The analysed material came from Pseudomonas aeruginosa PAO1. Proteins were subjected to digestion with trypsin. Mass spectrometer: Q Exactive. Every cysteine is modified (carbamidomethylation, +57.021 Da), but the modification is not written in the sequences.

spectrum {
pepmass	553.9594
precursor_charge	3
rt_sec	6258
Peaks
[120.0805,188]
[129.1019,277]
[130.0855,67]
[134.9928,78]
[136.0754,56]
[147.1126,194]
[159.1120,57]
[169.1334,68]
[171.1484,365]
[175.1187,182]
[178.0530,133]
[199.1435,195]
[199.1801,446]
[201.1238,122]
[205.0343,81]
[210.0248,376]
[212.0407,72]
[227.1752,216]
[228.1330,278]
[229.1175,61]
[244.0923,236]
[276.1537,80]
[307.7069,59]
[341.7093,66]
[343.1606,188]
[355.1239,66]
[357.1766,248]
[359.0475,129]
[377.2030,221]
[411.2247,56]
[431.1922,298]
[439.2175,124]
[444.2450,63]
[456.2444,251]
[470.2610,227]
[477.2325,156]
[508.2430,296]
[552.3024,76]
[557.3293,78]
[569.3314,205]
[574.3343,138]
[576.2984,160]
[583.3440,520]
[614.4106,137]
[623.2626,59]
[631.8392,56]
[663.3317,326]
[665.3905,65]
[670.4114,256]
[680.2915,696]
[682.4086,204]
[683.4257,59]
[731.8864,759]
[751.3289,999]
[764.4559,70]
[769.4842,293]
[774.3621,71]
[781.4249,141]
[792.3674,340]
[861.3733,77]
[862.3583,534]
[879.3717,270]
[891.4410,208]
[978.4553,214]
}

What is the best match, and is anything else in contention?
ILLNEVVQAGDMTEK
Assignment confidence: very high

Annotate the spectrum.
y(1)-H2O+	129.1019
y(1)-NH3+	130.0855
y(1)+	147.1126
int. VV-CO	171.1484
int. VV	199.1435
a(2)+	199.1801
int. EV-CO	201.1238
b(2)+	227.1752
int. LN	228.1330
int. EV	229.1175
int. NE	244.0923
y(2)+	276.1537
int. NEV	343.1606
int. LNE	357.1766
y(3)+	377.2030
y(8)-H2O++	431.1922
int. LNEV	456.2444
int. LLNE	470.2610
y(4)+	508.2430
b(5)+	583.3440
b(6)-NH3+	665.3905
y(6)+	680.2915
b(6)+	682.4086
y(7)+	751.3289
b(7)-NH3+	764.4559
y(8)-H2O+	861.3733
y(8)-NH3+	862.3583
y(9)+	978.4553

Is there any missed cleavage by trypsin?
None were missed.

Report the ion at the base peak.
m/z 751.3289 is y(7)+: the last 7 residues (AGDMTEK), charge 1+.